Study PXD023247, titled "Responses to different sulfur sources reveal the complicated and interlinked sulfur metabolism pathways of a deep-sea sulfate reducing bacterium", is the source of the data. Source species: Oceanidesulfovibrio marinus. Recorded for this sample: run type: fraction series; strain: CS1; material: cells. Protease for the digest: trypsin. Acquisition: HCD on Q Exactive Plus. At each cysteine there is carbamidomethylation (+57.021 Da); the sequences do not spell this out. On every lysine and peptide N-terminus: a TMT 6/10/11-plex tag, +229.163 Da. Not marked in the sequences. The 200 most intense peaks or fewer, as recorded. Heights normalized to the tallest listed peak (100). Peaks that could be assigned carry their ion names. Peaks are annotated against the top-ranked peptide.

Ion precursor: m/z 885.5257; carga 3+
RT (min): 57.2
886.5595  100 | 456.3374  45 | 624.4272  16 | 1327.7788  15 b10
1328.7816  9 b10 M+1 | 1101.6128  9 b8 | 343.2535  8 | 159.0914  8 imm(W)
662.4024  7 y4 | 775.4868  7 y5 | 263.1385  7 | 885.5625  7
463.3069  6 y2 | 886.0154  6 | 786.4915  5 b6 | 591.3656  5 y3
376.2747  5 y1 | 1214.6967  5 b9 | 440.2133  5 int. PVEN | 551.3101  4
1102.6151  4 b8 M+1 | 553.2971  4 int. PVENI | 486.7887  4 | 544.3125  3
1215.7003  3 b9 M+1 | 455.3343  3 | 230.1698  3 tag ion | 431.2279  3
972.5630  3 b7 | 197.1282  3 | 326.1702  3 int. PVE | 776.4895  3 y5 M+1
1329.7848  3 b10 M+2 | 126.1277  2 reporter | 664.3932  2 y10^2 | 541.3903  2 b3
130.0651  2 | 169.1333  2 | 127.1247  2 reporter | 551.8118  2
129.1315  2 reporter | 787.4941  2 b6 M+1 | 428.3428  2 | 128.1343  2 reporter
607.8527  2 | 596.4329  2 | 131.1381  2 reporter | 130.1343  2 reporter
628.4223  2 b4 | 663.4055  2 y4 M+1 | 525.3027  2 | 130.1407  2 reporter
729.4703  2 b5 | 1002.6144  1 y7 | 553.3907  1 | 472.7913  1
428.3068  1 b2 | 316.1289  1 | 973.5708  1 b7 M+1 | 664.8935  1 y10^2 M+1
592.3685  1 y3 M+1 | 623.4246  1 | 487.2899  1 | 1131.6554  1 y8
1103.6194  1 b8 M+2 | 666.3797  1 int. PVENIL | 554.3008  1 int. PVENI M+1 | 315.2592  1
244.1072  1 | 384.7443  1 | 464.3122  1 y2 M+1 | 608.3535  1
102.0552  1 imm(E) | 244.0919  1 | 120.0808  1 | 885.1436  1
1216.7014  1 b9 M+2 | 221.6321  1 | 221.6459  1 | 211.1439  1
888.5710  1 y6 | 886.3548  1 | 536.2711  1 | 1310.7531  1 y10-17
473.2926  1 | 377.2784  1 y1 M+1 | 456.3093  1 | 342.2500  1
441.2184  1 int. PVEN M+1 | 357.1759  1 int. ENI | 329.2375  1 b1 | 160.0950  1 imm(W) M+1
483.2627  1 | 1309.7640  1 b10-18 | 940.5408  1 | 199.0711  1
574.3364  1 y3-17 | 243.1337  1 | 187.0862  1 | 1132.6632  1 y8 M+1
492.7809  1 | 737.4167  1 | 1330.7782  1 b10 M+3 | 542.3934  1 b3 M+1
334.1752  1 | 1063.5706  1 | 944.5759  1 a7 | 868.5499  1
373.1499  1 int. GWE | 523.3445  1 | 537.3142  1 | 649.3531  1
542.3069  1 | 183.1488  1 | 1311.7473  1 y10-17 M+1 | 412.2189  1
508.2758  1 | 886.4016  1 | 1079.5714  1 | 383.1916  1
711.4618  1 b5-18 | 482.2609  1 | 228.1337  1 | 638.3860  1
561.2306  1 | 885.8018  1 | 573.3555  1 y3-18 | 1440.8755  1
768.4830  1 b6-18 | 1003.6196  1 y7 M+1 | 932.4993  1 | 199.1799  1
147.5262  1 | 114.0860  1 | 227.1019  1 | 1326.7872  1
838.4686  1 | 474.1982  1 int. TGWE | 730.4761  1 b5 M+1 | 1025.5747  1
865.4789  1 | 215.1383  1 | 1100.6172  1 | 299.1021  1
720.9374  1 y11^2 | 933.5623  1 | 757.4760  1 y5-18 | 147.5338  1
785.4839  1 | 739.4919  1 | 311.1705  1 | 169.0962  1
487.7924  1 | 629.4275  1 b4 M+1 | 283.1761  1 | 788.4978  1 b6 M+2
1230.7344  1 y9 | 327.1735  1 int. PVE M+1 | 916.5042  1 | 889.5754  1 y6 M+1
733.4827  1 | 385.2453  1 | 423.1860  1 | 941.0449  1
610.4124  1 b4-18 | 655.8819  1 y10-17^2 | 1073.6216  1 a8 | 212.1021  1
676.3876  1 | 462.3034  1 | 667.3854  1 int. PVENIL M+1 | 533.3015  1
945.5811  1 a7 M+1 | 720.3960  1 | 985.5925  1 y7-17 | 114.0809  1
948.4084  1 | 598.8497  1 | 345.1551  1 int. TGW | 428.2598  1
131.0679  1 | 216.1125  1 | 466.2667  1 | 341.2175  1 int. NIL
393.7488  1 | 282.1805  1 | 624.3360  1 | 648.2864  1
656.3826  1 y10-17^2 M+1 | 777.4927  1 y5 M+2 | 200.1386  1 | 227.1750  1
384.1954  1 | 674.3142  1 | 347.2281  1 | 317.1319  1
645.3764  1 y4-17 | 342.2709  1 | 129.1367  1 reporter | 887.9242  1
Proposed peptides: {"VVLSTGWEIIPVENILAQSK": "very strong, 99%"}
PTMs: only the fixed ones
Formula: C117[13C]8H206N26[15N]2O34
Monoisotopic mass: 2653.5460 Da
Mass error: +3.5 ppm
Bonds covered: 19 of 19
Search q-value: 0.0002
Observed mass: 2653.555 Da
Order not shown by the fragments: none